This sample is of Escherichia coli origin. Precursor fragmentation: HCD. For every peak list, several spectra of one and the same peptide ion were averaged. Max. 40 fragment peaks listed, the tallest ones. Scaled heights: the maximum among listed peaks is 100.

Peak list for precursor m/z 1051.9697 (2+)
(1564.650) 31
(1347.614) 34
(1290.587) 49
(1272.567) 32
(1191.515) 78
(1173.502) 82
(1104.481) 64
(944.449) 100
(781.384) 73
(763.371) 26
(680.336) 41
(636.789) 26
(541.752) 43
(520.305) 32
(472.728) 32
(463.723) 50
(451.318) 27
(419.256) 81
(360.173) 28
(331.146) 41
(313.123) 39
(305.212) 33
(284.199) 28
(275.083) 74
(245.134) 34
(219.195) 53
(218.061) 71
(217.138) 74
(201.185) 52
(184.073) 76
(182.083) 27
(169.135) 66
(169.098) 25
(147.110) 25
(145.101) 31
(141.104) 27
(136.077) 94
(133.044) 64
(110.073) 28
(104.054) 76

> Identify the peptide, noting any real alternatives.
1. [+304.2054]-NTC[+57.0215]TYC[+57.0215]SVGC[+57.0215]GLLMY: 0.99

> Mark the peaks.
104.054 immonium M | 133.044 immonium C(cam) | 136.077 immonium Y | 182.083 y1 | 217.138 int. LM-28 | 218.061 int. GC[+57.0215] | 245.134 int. LM | 275.083 int. GC[+57.0215]G | 284.199 int. GLL | 305.212 tag ion | 313.123 y2 | 331.146 int. C[+57.0215]GL | 419.256 b1 | 520.305 b2 | 680.336 b3 | 763.371 b4-18 | 781.384 b4 | 944.449 b5 | 1104.481 b6 | 1173.502 b7-18 | 1191.515 b7 | 1272.567 b8-18 | 1290.587 b8 | 1347.614 b9 | 1564.650 b11

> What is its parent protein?
Formate dehydrogenase, nitrate-inducible, major subunit (fdnG, P24183), residues 48 to 62 (shared; other genes: 1).

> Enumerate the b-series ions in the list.
b1, b2, b3, b4, b5, b6, b7, b8, b9 and b11.

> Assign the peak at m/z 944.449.
m/z 944.449 is identified as b5, representing the first 5 residues (NTCTY), charge 1+.